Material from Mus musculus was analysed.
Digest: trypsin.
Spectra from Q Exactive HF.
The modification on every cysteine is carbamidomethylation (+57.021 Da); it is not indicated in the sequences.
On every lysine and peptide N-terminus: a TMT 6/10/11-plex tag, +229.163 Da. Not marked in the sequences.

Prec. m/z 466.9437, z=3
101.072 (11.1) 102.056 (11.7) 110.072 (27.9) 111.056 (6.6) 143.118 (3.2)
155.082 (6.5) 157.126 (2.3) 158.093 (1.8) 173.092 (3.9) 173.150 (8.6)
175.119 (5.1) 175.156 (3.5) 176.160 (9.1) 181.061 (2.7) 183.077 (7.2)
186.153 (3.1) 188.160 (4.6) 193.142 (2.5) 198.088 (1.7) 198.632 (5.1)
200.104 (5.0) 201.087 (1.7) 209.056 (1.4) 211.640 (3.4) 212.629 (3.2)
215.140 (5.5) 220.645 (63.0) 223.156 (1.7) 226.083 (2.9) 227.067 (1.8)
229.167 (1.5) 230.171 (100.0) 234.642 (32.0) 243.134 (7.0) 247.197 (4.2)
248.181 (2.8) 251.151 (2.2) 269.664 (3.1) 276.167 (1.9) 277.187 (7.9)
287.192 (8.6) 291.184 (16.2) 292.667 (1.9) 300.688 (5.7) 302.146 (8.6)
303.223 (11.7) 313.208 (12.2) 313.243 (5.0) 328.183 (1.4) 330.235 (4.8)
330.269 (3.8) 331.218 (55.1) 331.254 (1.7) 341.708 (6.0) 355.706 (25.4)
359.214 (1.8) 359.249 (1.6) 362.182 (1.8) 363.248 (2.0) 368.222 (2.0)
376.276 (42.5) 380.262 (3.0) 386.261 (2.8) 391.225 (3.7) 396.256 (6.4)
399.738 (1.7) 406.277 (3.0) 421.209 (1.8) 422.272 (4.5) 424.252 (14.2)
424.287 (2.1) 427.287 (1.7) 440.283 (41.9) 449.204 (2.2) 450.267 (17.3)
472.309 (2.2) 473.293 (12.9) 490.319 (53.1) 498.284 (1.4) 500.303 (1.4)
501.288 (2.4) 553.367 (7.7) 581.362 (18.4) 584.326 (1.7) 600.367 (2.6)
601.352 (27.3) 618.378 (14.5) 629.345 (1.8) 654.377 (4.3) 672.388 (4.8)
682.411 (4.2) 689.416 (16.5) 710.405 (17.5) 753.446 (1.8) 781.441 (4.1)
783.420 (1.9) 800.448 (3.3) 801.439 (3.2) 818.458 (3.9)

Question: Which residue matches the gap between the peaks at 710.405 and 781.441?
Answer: Observed difference: 71.036. Matching residue: alanine (A). Residue mass: 71.037.

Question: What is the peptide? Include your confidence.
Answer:
1) THLEAQNK | 85%
2) THIEAQNK | 10%

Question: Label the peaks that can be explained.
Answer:
376.276 y1
490.319 y2
618.378 y3
689.416 y4
818.458 y5
331.218 b1
234.642 b2 2+
581.362 b3
291.184 b3 2+
710.405 b4
355.706 b4 2+
781.441 b5
391.225 b5 2+
359.249 y1-NH3
472.309 y2-H2O
473.293 y2-NH3
600.367 y3-H2O
601.352 y3-NH3
672.388 y4-NH3
800.448 y5-H2O
801.439 y5-NH3
450.267 b2-H2O
303.223 a1
440.283 a2
553.367 a3
682.411 a4
753.446 a5
173.092 internal EA-CO
183.077 internal EA-H2O
200.104 internal AQ
201.087 internal EA
215.140 internal LE-CO
223.156 internal HL-CO
243.134 internal LE
251.151 internal HL
101.072 Imm-Q
102.056 Imm-E
110.072 Imm-H
230.171 cleaved tag